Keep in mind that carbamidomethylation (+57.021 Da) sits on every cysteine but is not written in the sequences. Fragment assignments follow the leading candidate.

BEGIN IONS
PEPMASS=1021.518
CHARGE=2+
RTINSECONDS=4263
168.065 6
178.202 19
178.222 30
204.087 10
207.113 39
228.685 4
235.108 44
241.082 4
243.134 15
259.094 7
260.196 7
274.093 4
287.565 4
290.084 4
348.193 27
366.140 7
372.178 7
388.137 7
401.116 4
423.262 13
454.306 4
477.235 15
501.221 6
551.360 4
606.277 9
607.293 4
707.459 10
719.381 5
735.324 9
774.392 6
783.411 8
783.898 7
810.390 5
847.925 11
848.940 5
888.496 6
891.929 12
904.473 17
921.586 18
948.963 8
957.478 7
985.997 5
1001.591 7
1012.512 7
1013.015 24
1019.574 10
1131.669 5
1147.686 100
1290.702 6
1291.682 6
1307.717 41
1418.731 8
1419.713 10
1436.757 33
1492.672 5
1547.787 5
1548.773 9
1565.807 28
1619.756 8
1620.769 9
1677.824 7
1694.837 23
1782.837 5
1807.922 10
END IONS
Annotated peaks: a2+ (207.11), b2+ (235.11), EE-H2O internal (241.08), LE internal (243.13), EE internal (259.09), y2+ (260.20), b3+ (348.19), LEE internal (372.18), EEE internal (388.14), y3+ (423.26), b4+ (477.24), LEEE internal (501.22), y4+ (551.36), b5+ (606.28), y5+ (707.46), b6+ (735.32), y12-H2O++ (774.39), y12++ (783.41), b13++ (810.39), y13++ (847.93), b14++ (891.93), y14++ (904.47), y7+ (921.59), y15++ (986.00), precursor-H2O++ (1012.51), precursor-NH3++ (1013.02), y9+ (1147.69), y10-NH3+ (1290.70), y10+ (1307.72), y11-H2O+ (1418.73), y11-NH3+ (1419.71), y11+ (1436.76), y12-H2O+ (1547.79), y12-NH3+ (1548.77), y12+ (1565.81), b13+ (1619.76), b13+ isotope (1620.77), y13-NH3+ (1677.82), y13+ (1694.84), b14+ (1782.84), y14+ (1807.92)
Proposed sequence: AYLEEECPETLRKYLK
ID confidence: 99%
PTMs: only the fixed ones | Chemical formula: C91H144N22O29S | Calculated monoisotopic mass: 2041.0190 Da | Intensity explained: 79% | Measured neutral mass: 2041.021 Da | Stretches of unproven order: P8-E9, T10-L11, L15-K16

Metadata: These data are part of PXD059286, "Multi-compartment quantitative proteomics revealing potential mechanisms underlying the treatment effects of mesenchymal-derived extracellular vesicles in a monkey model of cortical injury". Organism(s): Macaca mulatta. Sample details: material: depleted plasma; health: cortical injury of primary motor cortex; time: 14 days after injury (before second infusion). Protease: trypsin. Instrument: Orbitrap Fusion Lumos; fragmentation: HCD.